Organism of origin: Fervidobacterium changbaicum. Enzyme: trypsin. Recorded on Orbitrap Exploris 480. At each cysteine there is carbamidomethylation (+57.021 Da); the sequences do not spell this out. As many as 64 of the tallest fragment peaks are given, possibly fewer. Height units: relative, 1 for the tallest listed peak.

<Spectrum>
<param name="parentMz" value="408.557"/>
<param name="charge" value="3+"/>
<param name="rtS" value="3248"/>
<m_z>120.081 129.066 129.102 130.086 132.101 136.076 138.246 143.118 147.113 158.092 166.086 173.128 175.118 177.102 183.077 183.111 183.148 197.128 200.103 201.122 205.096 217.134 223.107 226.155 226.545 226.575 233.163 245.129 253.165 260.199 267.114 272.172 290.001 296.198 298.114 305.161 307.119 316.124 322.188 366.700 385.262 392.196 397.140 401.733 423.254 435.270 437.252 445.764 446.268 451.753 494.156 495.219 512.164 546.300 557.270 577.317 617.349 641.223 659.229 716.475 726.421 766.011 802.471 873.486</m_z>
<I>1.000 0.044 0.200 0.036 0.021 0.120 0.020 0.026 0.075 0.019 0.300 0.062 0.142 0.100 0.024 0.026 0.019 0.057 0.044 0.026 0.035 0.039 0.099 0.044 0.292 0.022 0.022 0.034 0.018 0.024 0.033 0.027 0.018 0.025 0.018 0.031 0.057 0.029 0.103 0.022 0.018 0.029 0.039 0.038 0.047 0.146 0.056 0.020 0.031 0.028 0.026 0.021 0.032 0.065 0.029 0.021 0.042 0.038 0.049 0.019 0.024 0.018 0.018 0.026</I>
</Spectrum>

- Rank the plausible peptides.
  1. KPKPFFGAQGF (high, 99%)

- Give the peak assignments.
  166.086  y_1
223.107  y_2
226.155  b_2
401.733  b_7^2+
437.252  b_8^2+
205.096  y_2-18
392.196  internal-PFF
120.081  immonium F

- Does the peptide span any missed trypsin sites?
  Missed cleavages: none.

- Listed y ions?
  y1 and y2.

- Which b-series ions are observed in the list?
  b2, b7 and b8.